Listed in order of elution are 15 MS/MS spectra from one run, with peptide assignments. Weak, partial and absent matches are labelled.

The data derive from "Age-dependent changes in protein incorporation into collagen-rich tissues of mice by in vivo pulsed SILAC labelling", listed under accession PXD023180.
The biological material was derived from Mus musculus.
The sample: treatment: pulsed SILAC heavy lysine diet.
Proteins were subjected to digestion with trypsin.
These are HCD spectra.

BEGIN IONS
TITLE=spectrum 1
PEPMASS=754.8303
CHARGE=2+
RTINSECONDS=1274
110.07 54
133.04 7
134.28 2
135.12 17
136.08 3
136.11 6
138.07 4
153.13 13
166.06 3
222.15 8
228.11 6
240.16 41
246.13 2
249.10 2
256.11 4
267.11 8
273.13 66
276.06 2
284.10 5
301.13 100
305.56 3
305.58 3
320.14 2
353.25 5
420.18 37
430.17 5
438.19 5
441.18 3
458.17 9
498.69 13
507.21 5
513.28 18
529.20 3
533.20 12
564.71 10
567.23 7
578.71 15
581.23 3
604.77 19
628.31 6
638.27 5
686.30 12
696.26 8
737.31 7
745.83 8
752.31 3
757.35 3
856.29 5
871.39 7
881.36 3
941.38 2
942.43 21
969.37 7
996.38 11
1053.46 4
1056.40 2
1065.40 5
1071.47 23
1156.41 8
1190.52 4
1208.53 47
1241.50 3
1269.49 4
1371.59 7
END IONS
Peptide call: HYHEANEDC(cam)ISK(+6) - 0.99
Elemental formula: C56[13C]6H91N19O23S
Matched intensity: 85%
Protein: C-type lectin domain family 3 member A (Clec3a, Q9EPW4)
What each peak is: y1 at 153.13; y2 at 240.16; y3 at 353.25; y4 at 513.28; y5 at 628.31; y6 at 757.35; y7 at 871.39; y8 at 942.43; y9 at 1071.47; y10 at 1208.53; y10 2+ at 604.77; y11 at 1371.59; y11 2+ at 686.30; b2 at 301.13; b3 at 438.19; b4 at 567.23; b5 at 638.27; b6 at 752.31; b7 at 881.36; b7 2+ at 441.18; b8 at 996.38; b8 2+ at 498.69; b9 at 1156.41; b9 2+ at 578.71; b10 at 1269.49; y1-H2O at 135.12; y1-NH3 at 136.11; y2-H2O at 222.15; y9-H2O at 1053.46; y10-H2O at 1190.52; b3-H2O at 420.18; a2 at 273.13; a10 at 1241.50; precursor-H2O 2+ at 745.83; HE-H2O internal at 249.10; HE internal at 267.11; DC(cam) internal at 276.06; YHE internal at 430.17; immonium H at 110.07; immonium C(cam) at 133.04; immonium Y at 136.08

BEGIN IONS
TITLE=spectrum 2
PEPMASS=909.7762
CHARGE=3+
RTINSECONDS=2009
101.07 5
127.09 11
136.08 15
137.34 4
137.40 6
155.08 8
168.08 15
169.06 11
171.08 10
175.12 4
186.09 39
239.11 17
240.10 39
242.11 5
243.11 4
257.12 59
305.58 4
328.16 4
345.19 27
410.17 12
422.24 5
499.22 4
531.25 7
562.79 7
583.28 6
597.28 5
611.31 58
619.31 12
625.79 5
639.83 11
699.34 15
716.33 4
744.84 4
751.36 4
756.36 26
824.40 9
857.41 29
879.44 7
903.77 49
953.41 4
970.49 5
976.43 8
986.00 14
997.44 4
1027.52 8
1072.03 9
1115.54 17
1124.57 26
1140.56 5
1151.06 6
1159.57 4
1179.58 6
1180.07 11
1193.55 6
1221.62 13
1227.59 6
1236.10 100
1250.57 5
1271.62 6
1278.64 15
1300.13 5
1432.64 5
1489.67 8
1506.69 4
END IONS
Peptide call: unassigned

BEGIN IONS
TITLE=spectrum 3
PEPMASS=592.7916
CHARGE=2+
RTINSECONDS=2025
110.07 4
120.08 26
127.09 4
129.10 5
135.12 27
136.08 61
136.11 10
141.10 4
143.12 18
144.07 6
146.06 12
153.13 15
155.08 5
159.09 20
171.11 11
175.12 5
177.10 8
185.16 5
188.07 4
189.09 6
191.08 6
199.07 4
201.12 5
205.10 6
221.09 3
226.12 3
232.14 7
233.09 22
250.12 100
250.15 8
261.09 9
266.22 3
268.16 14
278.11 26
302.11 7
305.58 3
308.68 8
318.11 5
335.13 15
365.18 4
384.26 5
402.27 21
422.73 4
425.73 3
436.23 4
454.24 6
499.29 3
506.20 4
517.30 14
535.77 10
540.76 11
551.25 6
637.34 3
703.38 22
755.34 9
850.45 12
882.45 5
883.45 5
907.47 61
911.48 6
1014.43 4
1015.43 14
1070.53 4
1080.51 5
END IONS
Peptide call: NYGFWDK(+6)DK(+6) - 0.99
Elemental formula: C43[13C]12H73N13O16
Matched intensity: 73%
Protein: Hyaluronan and proteoglycan link protein 1 (Hapln1, Q9QUP5)
What each peak is: y1 at 153.13; y2 at 268.16; y3 at 402.27; y4 at 517.30; y5 at 703.38; y6 at 850.45; y6 2+ at 425.73; y7 at 907.47; y7 2+ at 454.24; y8 at 1070.53; y8 2+ at 535.77; b2 at 278.11; b3 at 335.13; y1-H2O at 135.12; y1-NH3 at 136.11; y2-H2O at 250.15; y3-H2O at 384.26; y4-H2O at 499.29; b2-NH3 at 261.09; b3-NH3 at 318.11; b8-NH3 at 1015.43; a2 at 250.12; GF-CO internal at 177.10; GF internal at 205.10; YG internal at 221.09; WD internal at 302.11; DK(+6)D internal at 365.18; WDK(+6) internal at 436.23; GFWD internal at 506.20; WDK(+6)D internal at 551.25; immonium F at 120.08; immonium Y at 136.08; immonium W at 159.09

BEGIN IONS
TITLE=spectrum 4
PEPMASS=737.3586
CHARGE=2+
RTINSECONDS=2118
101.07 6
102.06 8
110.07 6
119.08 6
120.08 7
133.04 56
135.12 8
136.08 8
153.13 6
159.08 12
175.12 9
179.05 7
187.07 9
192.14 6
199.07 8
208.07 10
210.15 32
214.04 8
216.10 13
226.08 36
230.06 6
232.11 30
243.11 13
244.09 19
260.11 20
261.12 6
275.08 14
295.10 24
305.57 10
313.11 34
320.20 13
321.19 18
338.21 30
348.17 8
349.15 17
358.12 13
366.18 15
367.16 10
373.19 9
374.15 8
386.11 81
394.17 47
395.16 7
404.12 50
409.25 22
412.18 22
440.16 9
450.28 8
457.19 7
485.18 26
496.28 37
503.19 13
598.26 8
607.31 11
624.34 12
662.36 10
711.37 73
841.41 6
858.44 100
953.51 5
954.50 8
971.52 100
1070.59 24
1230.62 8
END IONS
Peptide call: ENC(cam)VLFSQSAQGK(+6) - 0.99
Elemental formula: C55[13C]6H98N18O22S
Matched intensity: 74%
Protein: C-type lectin domain family 3 member A (Clec3a, Q9EPW4)
What each peak is: y1 at 153.13; y2 at 210.15; y3 at 338.21; y4 at 409.25; y5 at 496.28; y6 at 624.34; y7 at 711.37; y8 at 858.44; y9 at 971.52; y10 at 1070.59; y11 at 1230.62; b2 at 244.09; b3 at 404.12; b4 at 503.19; y1-H2O at 135.12; y2-H2O at 192.14; y3-H2O at 320.20; y3-NH3 at 321.19; y6-NH3 at 607.31; y8-NH3 at 841.41; y9-H2O at 953.51; y9-NH3 at 954.50; b2-H2O at 226.08; b3-H2O at 386.11; b4-H2O at 485.18; b5-H2O at 598.26; a1 at 102.06; a2 at 216.10; SA internal at 159.08; C(cam)V-CO internal at 232.11; C(cam)V internal at 260.11; NC(cam) internal at 275.08; C(cam)VL internal at 373.19; NC(cam)V internal at 374.15; immonium Q at 101.07; immonium F at 120.08; immonium C(cam) at 133.04

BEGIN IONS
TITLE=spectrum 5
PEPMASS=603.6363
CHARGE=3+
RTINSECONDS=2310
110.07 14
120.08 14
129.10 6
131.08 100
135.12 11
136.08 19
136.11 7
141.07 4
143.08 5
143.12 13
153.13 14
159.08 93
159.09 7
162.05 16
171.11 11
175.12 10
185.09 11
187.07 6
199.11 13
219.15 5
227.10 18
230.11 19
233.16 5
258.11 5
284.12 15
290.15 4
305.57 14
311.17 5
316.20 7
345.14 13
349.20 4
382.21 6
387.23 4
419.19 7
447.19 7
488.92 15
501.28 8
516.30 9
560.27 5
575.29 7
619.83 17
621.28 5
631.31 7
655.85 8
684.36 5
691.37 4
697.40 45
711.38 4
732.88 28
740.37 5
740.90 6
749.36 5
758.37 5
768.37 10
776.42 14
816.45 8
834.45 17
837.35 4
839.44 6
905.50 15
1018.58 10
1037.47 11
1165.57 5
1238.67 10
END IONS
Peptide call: SAADPEGYLAHPVNAYK(+6) - 0.99
Elemental formula: C75[13C]6H119N21O26
Matched intensity: 68%
Protein: Prolyl 4-hydroxylase subunit alpha-2 (P4ha2, Q60716)
What each peak is: y1 at 153.13; y2 at 316.20; y3 at 387.23; y4 at 501.28; y6 at 697.40; y6 2+ at 349.20; y7 at 834.45; y8 at 905.50; y9 at 1018.58; y11 at 1238.67; y11 2+ at 619.83; y12 2+ at 684.36; y13 2+ at 732.88; b2 at 159.08; b3 at 230.11; b4 at 345.14; y1-H2O at 135.12; y1-NH3 at 136.11; b2-H2O at 141.07; a2 at 131.08; AA internal at 143.08; AD internal at 187.07; PE-CO internal at 199.11; PE internal at 227.10; AAD internal at 258.11; ADP internal at 284.12; PVN internal at 311.17; PVNA internal at 382.21; PEGY internal at 447.19; PEGYL internal at 560.27; PEGYLA internal at 631.31; immonium H at 110.07; immonium Y at 136.08

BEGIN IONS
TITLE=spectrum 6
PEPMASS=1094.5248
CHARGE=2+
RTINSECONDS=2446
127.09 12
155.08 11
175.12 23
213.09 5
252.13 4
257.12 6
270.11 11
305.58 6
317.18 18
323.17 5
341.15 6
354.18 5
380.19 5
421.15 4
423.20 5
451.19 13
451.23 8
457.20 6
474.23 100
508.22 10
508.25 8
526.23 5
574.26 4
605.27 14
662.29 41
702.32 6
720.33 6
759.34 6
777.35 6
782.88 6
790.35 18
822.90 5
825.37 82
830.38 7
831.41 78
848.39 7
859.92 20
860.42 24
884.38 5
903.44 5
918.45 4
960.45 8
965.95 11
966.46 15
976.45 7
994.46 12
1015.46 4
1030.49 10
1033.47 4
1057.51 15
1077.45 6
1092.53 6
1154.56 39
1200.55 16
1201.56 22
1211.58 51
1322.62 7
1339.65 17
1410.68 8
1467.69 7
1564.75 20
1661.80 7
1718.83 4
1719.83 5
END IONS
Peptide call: GAAGPDGPPGAQGPPGLQGMP(ox)GER with an M+1 precursor - 0.90
Elemental formula: C91H143N29O32S
Matched intensity: 79%
Protein: Collagen alpha-1(II) chain (Col2a1, P28481)
What each peak is: y1 at 175.12; y4 at 474.23; y5 at 605.27; y6 at 662.29; y7 at 790.35; y8 at 903.44; y9 at 960.45; y10 at 1057.51; y11 at 1154.56; y12 at 1211.58; y13 at 1339.65; y14 at 1410.68; y15 at 1467.69; y16 at 1564.75; y16 2+ at 782.88; y17 at 1661.80; y17 2+ at 831.41; y18 at 1718.83; y18 2+ at 859.92; y20 2+ at 965.95; y21 2+ at 994.46; b4 at 257.12; b5 at 354.18; b7 at 526.23; b9 at 720.33; b10 at 777.35; b11 at 848.39; b12 at 976.45; b13 at 1033.47; y4-NH3 at 457.20; y13-NH3 at 1322.62; y17-NH3 2+ at 822.90; b6-H2O at 451.19; b7-H2O at 508.22; b9-H2O at 702.32; b10-H2O at 759.34; b11-H2O at 830.38; b13-H2O at 1015.46; GP-CO internal at 127.09; GP internal at 155.08; PD internal at 213.09; GPP internal at 252.13; GPD internal at 270.11; PPGA internal at 323.17; AGPD internal at 341.15; QGPP internal at 380.19; PPGAQ internal at 451.23; PPGAQG internal at 508.25; y18 2+ isotope at 860.42; y20 2+ isotope at 966.46; y18 isotope at 1719.83

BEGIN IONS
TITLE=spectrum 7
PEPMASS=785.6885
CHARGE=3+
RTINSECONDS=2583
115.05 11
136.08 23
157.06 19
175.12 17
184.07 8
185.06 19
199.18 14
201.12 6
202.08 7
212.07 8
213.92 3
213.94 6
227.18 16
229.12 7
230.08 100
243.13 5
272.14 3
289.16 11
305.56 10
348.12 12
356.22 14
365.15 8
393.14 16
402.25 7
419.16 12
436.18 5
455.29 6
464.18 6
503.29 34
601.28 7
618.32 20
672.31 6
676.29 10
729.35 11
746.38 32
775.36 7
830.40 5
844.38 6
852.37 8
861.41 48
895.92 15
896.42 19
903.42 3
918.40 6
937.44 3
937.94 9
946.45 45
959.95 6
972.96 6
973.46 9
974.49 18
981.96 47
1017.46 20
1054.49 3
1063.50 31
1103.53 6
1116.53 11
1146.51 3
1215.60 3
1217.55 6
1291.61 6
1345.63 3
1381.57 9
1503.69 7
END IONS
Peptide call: N(deam)NYATMRPDSTEIDQDTINR - 0.45; else NN(deam)YATMRPDSTEIDQDTINR - 0.40
Protein: Collagen alpha-2(VI) chain (Col6a2, Q02788)
What each peak is (first sequence): y1 at 175.12; y2 at 289.16; y3 at 402.25; y4 at 503.29; y5 at 618.32; y6 at 746.38; y7 at 861.41; y8 at 974.49; y9 at 1103.53; y11 at 1291.61; y13 at 1503.69; y14 2+ at 830.40; y15 2+ at 895.92; y16 2+ at 946.45; y17 2+ at 981.96; y18 2+ at 1063.50; b2 at 230.08; b3 at 393.14; b4 at 464.18; b7 at 852.37; b12 at 1381.57; y2-NH3 at 272.14; y6-NH3 at 729.35; y7-NH3 at 844.38; y16-H2O 2+ at 937.44; y16-NH3 2+ at 937.94; y17-H2O 2+ at 972.96; y17-NH3 2+ at 973.46; y18-H2O 2+ at 1054.49; b2-H2O at 212.07; a2 at 202.08; a3 at 365.15; a4 at 436.18; ID-CO internal at 201.12; ID internal at 229.12; EI internal at 243.13; immonium Y at 136.08; y15 2+ isotope at 896.42

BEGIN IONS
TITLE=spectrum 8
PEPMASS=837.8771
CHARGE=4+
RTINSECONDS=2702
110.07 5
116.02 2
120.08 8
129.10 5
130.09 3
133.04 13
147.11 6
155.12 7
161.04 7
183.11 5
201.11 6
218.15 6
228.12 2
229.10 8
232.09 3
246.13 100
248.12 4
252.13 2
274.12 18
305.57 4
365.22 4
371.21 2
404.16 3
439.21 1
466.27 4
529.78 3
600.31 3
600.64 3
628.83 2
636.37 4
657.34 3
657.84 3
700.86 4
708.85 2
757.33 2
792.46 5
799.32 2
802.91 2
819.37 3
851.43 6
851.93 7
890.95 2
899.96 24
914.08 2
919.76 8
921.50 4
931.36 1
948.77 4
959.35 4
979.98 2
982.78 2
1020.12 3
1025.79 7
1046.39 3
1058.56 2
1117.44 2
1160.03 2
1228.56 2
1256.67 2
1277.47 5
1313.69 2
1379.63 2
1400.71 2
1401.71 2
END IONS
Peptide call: no peptide assigned

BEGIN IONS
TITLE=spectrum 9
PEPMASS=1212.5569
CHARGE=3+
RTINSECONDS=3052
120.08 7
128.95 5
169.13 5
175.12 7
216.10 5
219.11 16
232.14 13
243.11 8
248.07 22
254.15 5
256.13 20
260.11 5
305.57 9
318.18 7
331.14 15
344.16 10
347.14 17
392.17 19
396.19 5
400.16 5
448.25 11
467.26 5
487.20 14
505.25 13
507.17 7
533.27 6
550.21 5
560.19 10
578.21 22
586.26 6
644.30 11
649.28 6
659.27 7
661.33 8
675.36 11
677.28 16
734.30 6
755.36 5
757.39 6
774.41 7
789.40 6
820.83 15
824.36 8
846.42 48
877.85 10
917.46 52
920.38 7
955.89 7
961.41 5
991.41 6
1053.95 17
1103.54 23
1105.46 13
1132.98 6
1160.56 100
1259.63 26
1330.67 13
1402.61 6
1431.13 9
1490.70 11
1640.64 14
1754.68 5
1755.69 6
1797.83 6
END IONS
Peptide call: FAVTNQIGPVEVDSAPVGVNPC(cam)YDGSHTC(cam)DTTAR with an M+1 precursor - 0.90
Elemental formula: C153H236N44O55S2
Matched intensity: 29%
What each peak is: y1 at 175.12; y4 at 448.25; y7 at 824.36; y8 at 961.41; y14 at 1640.64; y14 2+ at 820.83; y15 at 1754.68; y15 2+ at 877.85; y17 2+ at 955.89; y19 2+ at 1053.95; y21 2+ at 1132.98; y26 2+ at 1402.61; y27 2+ at 1431.13; b2 at 219.11; b3 at 318.18; b5 at 533.27; b6 at 661.33; b7 at 774.41; b6-NH3 at 644.30; b7-NH3 at 757.39; GPV internal at 254.15; SAP internal at 256.13; TNQ internal at 344.16; PVGVN internal at 467.26; immonium F at 120.08; y15 isotope at 1755.69

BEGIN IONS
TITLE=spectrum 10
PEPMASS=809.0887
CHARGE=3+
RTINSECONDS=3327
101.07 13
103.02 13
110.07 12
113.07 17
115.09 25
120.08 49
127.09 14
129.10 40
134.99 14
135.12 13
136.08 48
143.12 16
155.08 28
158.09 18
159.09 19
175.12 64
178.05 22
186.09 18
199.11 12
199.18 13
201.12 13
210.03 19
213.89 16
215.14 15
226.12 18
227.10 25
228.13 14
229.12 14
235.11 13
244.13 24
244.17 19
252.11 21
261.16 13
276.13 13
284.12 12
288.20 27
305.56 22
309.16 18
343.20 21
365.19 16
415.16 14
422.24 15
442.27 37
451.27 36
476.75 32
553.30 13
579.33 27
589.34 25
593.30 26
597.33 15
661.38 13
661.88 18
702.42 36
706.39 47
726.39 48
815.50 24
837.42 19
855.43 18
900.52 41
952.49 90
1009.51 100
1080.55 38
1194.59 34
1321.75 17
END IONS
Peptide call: KDVVFLIDGSRN(deam)AGPEFQYIR - 0.85
Elemental formula: C110H169N29O33
Matched intensity: 59%
Protein: Collagen alpha-3(VI) chain (Col6a3, E9PWQ3)
What each peak is: y1 at 175.12; y2 at 288.20; y3 at 451.27; y4 at 579.33; y5 at 726.39; y6 at 855.43; y7 at 952.49; y7 2+ at 476.75; y8 at 1009.51; y9 at 1080.55; b2 at 244.13; b3 at 343.20; b4 at 442.27; b5 at 589.34; b6 at 702.42; b7 at 815.50; y1-NH3 at 158.09; y6-H2O at 837.42; b2-H2O at 226.12; b2-NH3 at 227.10; GP-CO internal at 127.09; GP internal at 155.08; ID-CO internal at 201.12; ID internal at 229.12; FL internal at 261.16; FQ internal at 276.13; GPE internal at 284.12; immonium Q at 101.07; immonium F at 120.08; immonium Y at 136.08

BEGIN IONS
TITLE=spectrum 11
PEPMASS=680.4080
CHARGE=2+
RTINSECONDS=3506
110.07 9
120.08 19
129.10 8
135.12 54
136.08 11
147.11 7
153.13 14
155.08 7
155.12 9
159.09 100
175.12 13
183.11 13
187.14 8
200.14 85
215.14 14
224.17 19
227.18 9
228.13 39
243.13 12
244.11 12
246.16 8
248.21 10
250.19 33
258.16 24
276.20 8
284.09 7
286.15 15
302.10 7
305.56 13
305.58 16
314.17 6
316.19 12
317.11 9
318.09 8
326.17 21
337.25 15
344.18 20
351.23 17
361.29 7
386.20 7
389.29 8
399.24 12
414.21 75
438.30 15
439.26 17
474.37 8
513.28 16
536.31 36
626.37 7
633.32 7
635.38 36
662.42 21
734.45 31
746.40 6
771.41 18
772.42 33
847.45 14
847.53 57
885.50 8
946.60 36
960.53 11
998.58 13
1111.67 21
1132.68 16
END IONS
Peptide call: NLWVLVVGQTPK(+6) - 0.99
Elemental formula: C58[13C]6H104N16O16
Matched intensity: 57%
Protein: Carboxypeptidase M (Cpm, Q80V42)
What each peak is: y1 at 153.13; y2 at 250.19; y3 at 351.23; y5 at 536.31; y6 at 635.38; y7 at 734.45; y8 at 847.53; y9 at 946.60; y10 at 1132.68; b2 at 228.13; b3 at 414.21; b4 at 513.28; b5 at 626.37; y1-H2O at 135.12; a2 at 200.14; WV-CO internal at 258.16; WV internal at 286.15; VGQT internal at 386.20; LWV internal at 399.24; immonium W at 159.09

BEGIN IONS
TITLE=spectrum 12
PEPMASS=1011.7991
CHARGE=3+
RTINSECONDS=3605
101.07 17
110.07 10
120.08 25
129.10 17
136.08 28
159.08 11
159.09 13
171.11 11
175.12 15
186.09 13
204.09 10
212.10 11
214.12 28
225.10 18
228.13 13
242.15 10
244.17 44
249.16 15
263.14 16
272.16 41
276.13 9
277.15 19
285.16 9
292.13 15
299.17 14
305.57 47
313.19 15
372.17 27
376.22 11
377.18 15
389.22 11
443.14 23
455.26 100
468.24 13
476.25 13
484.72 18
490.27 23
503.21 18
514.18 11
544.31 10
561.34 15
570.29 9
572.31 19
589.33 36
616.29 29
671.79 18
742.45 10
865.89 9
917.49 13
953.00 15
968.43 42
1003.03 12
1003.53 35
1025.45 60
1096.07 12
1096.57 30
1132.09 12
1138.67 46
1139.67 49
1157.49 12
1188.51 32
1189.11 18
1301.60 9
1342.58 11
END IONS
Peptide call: SHFMLPDDDVQGIQFLYGPGDEDPNPK with an M+2 precursor - 0.99
Elemental formula: C135H195N33O45S
Matched intensity: 48%
Protein: Collagenase 3 (Mmp13, P33435)
What each peak is: y2 at 244.17; y4 at 455.26; y4 2+ at 228.13; y5 at 570.29; y9 at 968.43; y9 2+ at 484.72; y10 at 1025.45; y11 at 1188.51; y12 at 1301.60; b2 at 225.10; b3 at 372.17; b4 at 503.21; b5 at 616.29; b10 at 1157.49; b12 at 1342.58; b12 2+ at 671.79; b15 2+ at 865.89; y1-H2O at 129.10; GPG internal at 212.10; VQG internal at 285.16; QGI internal at 299.17; IQF internal at 389.22; PDDD internal at 443.14; PGDED internal at 514.18; immonium Q at 101.07; immonium H at 110.07; immonium F at 120.08; immonium Y at 136.08

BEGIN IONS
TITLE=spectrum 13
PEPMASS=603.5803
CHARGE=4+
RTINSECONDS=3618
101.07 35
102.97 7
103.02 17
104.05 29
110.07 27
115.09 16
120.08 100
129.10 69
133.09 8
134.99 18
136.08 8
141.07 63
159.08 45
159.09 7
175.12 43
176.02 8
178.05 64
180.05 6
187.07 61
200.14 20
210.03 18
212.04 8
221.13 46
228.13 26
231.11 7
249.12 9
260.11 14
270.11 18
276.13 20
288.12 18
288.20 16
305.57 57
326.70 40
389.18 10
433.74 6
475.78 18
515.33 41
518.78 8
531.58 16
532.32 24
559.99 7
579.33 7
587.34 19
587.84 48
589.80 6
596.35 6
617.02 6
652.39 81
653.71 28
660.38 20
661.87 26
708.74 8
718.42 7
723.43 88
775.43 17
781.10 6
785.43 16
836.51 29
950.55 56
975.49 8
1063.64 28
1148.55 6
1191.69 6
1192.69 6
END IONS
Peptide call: ADTFQGLKNLMQLNLAHNILR with an M+1 precursor - 0.95
Elemental formula: C106H176N32O30S
Matched intensity: 66%
Protein: Prolargin (Prelp, Q9JK53)
What each peak is: y1 at 175.12; y2 at 288.20; y4 at 515.33; y5 at 652.39; y5 2+ at 326.70; y6 at 723.43; y7 at 836.51; y8 at 950.55; y8 2+ at 475.78; y9 at 1063.64; y9 2+ at 532.32; y10 at 1191.69; y10 2+ at 596.35; y11 2+ at 661.87; y12 2+ at 718.42; y13 2+ at 775.43; y14 3+ at 559.99; b2 at 187.07; b3 at 288.12; b9 at 975.49; y10-NH3 2+ at 587.84; b3-H2O at 270.11; a2 at 159.08; NL-CO internal at 200.14; TF-CO internal at 221.13; NL internal at 228.13; TF-H2O internal at 231.11; TF internal at 249.12; MQ internal at 260.11; FQ internal at 276.13; immonium Q at 101.07; immonium M at 104.05; immonium H at 110.07; immonium F at 120.08; y10 isotope at 1192.69

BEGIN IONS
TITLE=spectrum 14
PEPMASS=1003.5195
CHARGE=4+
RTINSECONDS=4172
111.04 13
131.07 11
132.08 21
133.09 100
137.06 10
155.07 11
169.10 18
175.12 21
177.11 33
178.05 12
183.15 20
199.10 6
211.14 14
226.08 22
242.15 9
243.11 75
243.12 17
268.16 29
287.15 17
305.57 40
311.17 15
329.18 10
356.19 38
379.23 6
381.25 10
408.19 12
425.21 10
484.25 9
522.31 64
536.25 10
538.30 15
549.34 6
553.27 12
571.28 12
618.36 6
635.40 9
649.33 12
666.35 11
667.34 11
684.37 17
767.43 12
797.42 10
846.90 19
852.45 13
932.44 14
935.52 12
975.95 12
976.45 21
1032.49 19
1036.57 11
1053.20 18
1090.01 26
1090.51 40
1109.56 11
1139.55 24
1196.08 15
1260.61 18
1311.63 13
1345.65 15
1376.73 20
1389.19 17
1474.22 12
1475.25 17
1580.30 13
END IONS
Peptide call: NQLQSLPAPLGLSGLELVDLSGNPFHC(cam)DC(cam)QLLPLHR with an M+2 precursor - 0.99
Elemental formula: C176H282N50O53S2
Matched intensity: 62%
Protein: Chondroadherin-like protein (Chadl, E9Q7T7)
What each peak is: y1 at 175.12; y4 at 522.31; y5 at 635.40; y8 at 1036.57; y10 at 1311.63; y13 2+ at 846.90; y15 2+ at 932.44; y16 2+ at 975.95; y17 2+ at 1032.49; y18 2+ at 1090.01; y19 2+ at 1139.55; y20 2+ at 1196.08; y21 2+ at 1260.61; y23 2+ at 1345.65; y24 2+ at 1389.19; y26 2+ at 1474.22; y28 3+ at 1053.20; b2 at 243.11; b3 at 356.19; b4 at 484.25; b5 at 571.28; b6 at 684.37; b8 at 852.45; b2-NH3 at 226.08; b5-H2O at 553.27; b6-H2O at 666.35; b6-NH3 at 667.34; PA internal at 169.10; LP-CO internal at 183.15; LP internal at 211.14; QL internal at 242.15; PLG internal at 268.16; LQS-H2O internal at 311.17; LQS internal at 329.18; LPAP internal at 379.23; PLGL internal at 381.25; PAPLGL internal at 549.34; y16 2+ isotope at 976.45; y18 2+ isotope at 1090.51

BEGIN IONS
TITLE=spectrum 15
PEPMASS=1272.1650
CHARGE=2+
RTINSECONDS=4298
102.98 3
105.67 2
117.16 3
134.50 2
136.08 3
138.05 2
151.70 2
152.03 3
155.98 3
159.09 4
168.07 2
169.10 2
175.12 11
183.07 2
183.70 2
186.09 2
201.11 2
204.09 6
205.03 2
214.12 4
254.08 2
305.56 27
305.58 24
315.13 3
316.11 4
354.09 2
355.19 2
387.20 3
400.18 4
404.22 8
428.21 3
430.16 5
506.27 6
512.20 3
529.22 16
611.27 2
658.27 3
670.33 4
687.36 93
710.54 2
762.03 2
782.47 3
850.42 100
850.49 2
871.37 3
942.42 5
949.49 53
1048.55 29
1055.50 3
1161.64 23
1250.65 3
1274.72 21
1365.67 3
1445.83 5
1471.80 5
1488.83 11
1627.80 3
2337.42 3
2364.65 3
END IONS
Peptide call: VNADEVGGEALGR(cit)LLVVYPWTQR - 0.95
Elemental formula: C114H179N31O35
Matched intensity: 76%
What each peak is: y1 at 175.12; y3 at 404.22; y5 at 687.36; y6 at 850.42; y7 at 949.49; y8 at 1048.55; y9 at 1161.64; y10 at 1274.72; y12 at 1488.83; b2 at 214.12; b4 at 400.18; b5 at 529.22; b9 at 871.37; b10 at 942.42; b11 at 1055.50; y3-NH3 at 387.20; y5-NH3 at 670.33; y12-NH3 at 1471.80; b5-NH3 at 512.20; b6-NH3 at 611.27; b14-NH3 at 1365.67; NA internal at 186.09; GGEA internal at 315.13; ADE internal at 316.11; NADE internal at 430.16; immonium Y at 136.08; immonium W at 159.09